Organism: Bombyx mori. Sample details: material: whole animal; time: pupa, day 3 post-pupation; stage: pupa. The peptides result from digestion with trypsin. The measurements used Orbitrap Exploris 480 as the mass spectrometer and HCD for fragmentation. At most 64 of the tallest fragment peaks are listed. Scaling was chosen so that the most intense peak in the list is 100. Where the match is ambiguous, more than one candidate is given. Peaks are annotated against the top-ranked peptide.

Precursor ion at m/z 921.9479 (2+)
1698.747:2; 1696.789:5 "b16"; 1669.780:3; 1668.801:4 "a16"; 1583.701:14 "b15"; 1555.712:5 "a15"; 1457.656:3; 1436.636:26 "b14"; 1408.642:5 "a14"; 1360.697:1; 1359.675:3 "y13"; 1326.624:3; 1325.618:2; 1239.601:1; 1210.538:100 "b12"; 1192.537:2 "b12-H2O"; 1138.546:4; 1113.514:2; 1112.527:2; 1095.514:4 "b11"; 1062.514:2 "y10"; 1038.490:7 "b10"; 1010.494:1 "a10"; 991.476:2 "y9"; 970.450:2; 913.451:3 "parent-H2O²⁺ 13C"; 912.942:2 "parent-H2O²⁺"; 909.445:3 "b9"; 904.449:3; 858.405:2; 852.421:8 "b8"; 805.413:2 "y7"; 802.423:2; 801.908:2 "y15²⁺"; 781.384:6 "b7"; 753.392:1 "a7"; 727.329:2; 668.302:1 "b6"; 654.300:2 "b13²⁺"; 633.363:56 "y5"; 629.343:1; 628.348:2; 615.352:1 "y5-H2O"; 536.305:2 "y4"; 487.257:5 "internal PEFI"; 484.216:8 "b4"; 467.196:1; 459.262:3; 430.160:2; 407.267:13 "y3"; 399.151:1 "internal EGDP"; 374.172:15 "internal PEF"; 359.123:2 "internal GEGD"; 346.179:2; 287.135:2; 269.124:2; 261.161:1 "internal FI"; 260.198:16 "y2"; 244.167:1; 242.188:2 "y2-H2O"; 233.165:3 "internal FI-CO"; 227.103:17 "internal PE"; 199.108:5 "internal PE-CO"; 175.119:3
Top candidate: (-17.03)-QESRPSIAGEGDPEFIK
Estimated confidence: 0.99
Other contenders: n/a
Mass error: +0.9 ppm | Bonds covered: 13 of 16 | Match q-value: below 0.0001 | Protein match: Troponin T (692913, A0A8R2C620) | Taxon: Bombyx mori | Measured neutral mass: 1841.881 Da | Stretches of unproven order: Q1-E2, S3-R4, P5-S6